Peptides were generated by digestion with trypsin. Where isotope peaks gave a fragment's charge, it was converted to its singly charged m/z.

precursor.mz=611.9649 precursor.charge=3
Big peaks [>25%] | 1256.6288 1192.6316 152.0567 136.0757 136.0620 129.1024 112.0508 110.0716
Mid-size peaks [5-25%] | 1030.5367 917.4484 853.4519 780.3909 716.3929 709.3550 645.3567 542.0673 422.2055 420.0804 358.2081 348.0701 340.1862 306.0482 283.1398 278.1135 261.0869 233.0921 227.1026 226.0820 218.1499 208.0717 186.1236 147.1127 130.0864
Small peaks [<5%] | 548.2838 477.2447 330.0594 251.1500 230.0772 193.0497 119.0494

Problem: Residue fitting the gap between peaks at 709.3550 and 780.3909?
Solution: Observed difference: 71.0359. Matching residue: alanine (A). Residue mass: 71.0371.

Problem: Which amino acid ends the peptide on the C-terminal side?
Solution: Residue: lysine (K).

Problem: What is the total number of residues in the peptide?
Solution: 17 amino acid residues.

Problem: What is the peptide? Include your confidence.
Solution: YNDGKPEIHASSIGM(ox)AK
Estimated confidence: almost certain
Could also be: none in contention

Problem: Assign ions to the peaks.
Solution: 147.11 = y1 | 218.15 = y2 | 422.21 = y4 | 709.36 = y7 | 780.39 = y8 | 1030.54 = y10 | 1256.63 = y12 | 278.11 = b2 | 129.10 = y1-H2O | 130.09 = y1-NH3 | 358.21 = y4-CH4SO | 645.36 = y7-CH4SO | 716.39 = y8-CH4SO | 853.45 = y9-CH4SO | 1192.63 = y12-CH4SO | 261.09 = b2-NH3 | 917.45 = precursor++ | 340.19 = int PEI | 477.24 = int PEIH | 548.28 = int PEIHA | 110.07 = immonium H | 136.08 = immonium Y

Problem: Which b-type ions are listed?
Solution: b2.

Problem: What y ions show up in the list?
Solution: y1, y2, y4, y7, y8, y10 and y12.

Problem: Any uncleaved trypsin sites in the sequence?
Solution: No, none.

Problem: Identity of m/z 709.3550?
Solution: The ion y7 gives the peak at m/z 709.3550; it corresponds to the last 7 residues (SSIGMAK), charge 1+.